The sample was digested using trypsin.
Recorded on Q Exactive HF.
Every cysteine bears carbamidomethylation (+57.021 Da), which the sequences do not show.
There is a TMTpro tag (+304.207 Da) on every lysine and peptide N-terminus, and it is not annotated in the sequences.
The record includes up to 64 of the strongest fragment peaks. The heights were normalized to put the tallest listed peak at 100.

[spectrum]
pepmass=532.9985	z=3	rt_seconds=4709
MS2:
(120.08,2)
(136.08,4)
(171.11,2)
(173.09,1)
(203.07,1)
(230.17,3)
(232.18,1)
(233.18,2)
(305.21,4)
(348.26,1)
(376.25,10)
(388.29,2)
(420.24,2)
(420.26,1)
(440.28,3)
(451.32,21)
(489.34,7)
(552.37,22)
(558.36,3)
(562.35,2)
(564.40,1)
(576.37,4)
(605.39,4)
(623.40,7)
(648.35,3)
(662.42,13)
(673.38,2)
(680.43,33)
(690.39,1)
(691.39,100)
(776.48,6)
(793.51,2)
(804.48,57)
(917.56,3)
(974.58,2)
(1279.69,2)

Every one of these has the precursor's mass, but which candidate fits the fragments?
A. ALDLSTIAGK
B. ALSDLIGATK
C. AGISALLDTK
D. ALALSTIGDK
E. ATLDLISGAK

Choice B (ALSDLIGATK).

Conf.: very strong
Fragment matches: {"171.11": "IG internal", "173.09": "AT internal", "203.07": "SD internal", "305.21": "whole tag", "348.26": "a1", "376.25": "b1", "451.32": "y1", "489.34": "b2", "552.37": "y2", "558.36": "b3-H2O", "576.37": "b3", "605.39": "y3-H2O", "623.40": "y3", "662.42": "y4-H2O", "673.38": "b4-H2O", "680.43": "y4", "691.39": "b4", "776.48": "y5-NH3", "793.51": "y5", "804.48": "b5", "917.56": "b6", "974.58": "b7"}